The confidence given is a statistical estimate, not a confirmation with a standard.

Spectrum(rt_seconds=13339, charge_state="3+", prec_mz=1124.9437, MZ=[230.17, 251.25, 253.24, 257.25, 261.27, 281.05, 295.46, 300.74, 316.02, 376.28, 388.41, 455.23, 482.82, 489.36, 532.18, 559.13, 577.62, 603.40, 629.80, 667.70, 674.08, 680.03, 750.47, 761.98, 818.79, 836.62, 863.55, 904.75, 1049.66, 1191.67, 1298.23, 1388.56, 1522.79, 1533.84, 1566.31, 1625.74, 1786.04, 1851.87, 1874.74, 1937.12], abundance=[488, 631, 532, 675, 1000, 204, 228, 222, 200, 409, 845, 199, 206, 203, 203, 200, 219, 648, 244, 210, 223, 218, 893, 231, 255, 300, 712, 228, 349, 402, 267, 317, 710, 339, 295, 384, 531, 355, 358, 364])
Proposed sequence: (tmt)-FNK(tmt)VEDMAELTC(cam)LNEASVLFNLK(tmt), probability 90%
Modifications: a TMT 6/10/11-plex tag on the N-terminus, a TMT 6/10/11-plex tag on K3, carbamidomethylation on C12 and a TMT 6/10/11-plex tag on K23
Monoisotopic mass: 3371.8078 Da
Intensity explained: 31%
Observed mass: 3371.809 Da
Stretches of unproven order: F1-D6, M7-E9, L10-A16, S17-V18
Annotated peaks: tag ion 230.17 | y1 376.28 | y2 489.36 | y3 603.40 | y4 750.47 | y5 863.55 | y7 1049.66 | b6 1191.67 | b9 1522.79

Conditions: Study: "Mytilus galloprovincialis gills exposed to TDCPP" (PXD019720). Sampled organism(s): Mytilus galloprovincialis. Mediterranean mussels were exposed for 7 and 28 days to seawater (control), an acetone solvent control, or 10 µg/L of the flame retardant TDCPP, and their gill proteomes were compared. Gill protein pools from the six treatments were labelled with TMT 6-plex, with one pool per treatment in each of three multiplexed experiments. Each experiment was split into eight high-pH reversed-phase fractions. Experimental condition: run type: fraction series; material: gills; mixed conditions: control, solvent control (acetone) and TDCPP 10 µg/L at 7 and 28 days; extract: high pH reversed-phase peptide fraction; fraction: fraction 7. Proteolysis: trypsin. Acquisition instrument: LTQ Orbitrap Elite.